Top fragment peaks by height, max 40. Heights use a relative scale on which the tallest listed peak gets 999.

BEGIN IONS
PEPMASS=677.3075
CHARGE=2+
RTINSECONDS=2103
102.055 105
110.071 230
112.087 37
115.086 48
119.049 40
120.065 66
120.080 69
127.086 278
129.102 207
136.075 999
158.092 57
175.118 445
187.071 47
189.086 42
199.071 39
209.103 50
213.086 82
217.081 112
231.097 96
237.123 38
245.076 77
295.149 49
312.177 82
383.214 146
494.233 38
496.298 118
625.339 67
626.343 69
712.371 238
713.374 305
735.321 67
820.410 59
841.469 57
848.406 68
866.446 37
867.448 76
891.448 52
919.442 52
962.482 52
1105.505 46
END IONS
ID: no peptide assigned
Precursor neutral mass: 1352.600 Da

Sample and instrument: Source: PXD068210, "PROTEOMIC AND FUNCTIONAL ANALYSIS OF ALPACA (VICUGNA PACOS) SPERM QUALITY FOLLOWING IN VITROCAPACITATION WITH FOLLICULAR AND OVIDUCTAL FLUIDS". Organism(s): Vicugna pacos. Recorded for this sample: material: follicular fluid; time: preovulatory (7-9 mm follicles). Protein cleavage by trypsin. MS2 spectra: HCD, acquired on Q Exactive.